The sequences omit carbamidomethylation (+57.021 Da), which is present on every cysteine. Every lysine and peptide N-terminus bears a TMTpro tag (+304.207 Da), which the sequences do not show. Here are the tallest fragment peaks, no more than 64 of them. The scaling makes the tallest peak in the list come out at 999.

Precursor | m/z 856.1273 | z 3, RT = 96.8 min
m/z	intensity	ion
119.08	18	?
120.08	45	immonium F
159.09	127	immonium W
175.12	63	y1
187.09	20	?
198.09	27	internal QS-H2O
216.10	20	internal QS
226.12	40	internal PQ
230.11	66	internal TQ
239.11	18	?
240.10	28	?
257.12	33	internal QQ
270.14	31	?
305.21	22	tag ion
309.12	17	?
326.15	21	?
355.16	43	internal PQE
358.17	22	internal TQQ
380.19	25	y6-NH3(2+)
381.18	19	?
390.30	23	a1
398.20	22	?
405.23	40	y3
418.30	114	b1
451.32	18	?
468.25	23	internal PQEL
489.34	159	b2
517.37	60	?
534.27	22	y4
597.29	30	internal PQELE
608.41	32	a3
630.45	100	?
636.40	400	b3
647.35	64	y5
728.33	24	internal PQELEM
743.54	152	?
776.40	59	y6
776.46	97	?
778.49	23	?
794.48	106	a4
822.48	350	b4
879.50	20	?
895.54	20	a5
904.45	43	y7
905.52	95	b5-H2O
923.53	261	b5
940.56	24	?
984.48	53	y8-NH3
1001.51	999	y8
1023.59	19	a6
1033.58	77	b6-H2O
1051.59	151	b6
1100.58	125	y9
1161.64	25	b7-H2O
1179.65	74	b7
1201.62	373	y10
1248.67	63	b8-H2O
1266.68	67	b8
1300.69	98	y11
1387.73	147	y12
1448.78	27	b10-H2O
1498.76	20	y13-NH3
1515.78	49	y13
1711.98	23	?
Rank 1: LAFWTQQSVTVPQELEMVR (99%)
Molecular formula: C110[13C]7H185N27[15N]2O33S; Error: +0.6 ppm; Intensity explained: 87%; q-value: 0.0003; Observed mass: 2565.360 Da; Order taken from the database: M17-V18

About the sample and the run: Sample origin: Rattus norvegicus. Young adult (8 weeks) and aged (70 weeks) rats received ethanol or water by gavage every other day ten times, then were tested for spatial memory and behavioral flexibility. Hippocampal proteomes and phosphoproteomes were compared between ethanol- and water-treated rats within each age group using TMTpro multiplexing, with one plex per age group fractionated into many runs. Sample details: material: hippocampus; time: aged (70 weeks old at start); tmt mix: ethanol gavage and water gavage rats; fraction: 13. Protease for the digest: trypsin. The mass spectrometer was Q Exactive HF.